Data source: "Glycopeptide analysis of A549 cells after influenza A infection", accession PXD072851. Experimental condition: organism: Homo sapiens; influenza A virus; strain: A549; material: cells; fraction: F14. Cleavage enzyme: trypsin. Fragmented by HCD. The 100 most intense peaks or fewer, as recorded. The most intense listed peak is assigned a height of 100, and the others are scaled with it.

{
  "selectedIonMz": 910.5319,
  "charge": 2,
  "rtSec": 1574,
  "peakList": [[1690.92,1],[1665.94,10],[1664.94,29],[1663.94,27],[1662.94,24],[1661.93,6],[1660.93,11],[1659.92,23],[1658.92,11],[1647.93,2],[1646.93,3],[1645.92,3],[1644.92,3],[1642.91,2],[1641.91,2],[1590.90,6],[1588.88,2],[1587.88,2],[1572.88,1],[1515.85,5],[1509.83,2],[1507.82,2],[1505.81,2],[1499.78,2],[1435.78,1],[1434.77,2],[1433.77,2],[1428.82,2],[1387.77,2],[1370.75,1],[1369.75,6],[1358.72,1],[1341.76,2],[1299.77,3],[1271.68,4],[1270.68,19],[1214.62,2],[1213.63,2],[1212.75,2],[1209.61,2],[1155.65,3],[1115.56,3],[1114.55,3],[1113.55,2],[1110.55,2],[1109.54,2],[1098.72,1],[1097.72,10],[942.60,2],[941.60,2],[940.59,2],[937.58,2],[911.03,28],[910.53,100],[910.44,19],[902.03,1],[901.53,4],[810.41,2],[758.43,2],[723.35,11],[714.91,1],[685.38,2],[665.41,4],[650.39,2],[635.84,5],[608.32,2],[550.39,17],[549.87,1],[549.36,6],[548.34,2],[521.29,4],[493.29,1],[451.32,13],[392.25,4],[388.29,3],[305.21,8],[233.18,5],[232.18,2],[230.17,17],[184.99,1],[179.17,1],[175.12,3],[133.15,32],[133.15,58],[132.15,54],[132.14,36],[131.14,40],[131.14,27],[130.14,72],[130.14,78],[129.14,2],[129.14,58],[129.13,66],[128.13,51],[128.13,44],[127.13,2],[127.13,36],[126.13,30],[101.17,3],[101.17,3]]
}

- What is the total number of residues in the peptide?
  Its length is 8 residues.

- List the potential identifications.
  [+304.2071]-SESDK[+304.2071]DVK[+304.2071] - firm, 99%

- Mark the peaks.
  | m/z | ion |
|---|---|
| 126.13 | reporter |
| 127.13 | reporter |
| 127.13 | reporter |
| 128.13 | reporter |
| 128.13 | reporter |
| 129.13 | reporter |
| 129.14 | reporter |
| 129.14 | reporter |
| 130.14 | reporter |
| 130.14 | reporter |
| 131.14 | reporter |
| 131.14 | reporter |
| 132.14 | reporter |
| 132.15 | reporter |
| 133.15 | reporter |
| 133.15 | reporter |
| 305.21 | tag ion |
| 392.25 | b(1) |
| 451.32 | y(1) |
| 493.29 | a(2) |
| 521.29 | b(2) |
| 549.36 | y(4)^2 |
| 549.87 | y(4)^2 iso1 |
| 550.39 | y(2) |
| 608.32 | b(3) |
| 635.84 | b(6)^2 |
| 650.39 | y(6)^2 |
| 665.41 | y(3) |
| 685.38 | b(7)^2 |
| 714.91 | y(7)^2 |
| 723.35 | b(4) |
| 901.53 | precursor-H2O^2 |
| 902.03 | precursor-H2O^2 iso1 |
| 910.53 | precursor^2 |
| 911.03 | precursor^2 iso1 |
| 1097.72 | y(4) |
| 1098.72 | y(4) iso1 |
| 1155.65 | b(5) |
| 1212.75 | y(5) |
| 1270.68 | b(6) |
| 1271.68 | b(6) iso1 |
| 1299.77 | y(6) |
| 1341.76 | a(7) |
| 1369.75 | b(7) |
| 1370.75 | b(7) iso1 |
| 1428.82 | y(7) |

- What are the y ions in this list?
  y1, y2, y3, y4, y5, y6 and y7.

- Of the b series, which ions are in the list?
  b1, b2, b3, b4, b5, b6 and b7.

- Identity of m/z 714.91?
  Ion y(7)^2 is the peak at m/z 714.91: the last 7 residues (ESDKDVK), charge 2+.